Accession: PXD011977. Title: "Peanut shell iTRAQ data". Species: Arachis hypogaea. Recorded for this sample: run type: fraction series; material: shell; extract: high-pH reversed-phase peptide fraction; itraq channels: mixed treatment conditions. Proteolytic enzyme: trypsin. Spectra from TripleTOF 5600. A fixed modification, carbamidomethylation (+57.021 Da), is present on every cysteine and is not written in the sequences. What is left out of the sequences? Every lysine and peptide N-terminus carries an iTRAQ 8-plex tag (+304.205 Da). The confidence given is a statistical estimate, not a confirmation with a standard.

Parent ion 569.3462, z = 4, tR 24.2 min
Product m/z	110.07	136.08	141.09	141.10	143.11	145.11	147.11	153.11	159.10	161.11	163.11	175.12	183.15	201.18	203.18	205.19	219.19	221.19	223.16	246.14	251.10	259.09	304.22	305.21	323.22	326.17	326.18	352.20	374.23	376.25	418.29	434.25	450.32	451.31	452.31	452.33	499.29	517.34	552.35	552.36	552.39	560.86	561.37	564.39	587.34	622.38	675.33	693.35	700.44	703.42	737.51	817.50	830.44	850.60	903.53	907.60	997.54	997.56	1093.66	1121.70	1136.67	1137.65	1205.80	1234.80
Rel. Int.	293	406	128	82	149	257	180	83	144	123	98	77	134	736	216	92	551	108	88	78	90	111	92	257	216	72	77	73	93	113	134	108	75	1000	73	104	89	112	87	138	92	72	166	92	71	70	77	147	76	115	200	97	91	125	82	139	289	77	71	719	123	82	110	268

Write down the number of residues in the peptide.
Length: 12 residues.

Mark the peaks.
imm. Y (136.08) | intact tag (305.21) | int. DLP (326.17) | y1 (451.31) | b5-H2O^2 (552.35) | y2 (552.36) | b5^2 (561.37) | b1 (737.51) | y4 (830.44) | b2 (850.60) | b11-H2O^2 (903.53) | b3 (907.60) | b5 (1121.70) | y7-NH3 (1136.67) | b6 (1234.80)

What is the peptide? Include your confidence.
KLGVDLPIDYTK
Confidence: 99%

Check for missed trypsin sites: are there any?
1 missed: after K1.

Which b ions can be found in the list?
b1, b2, b3, b5 and b6.

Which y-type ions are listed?
y1, y2 and y4.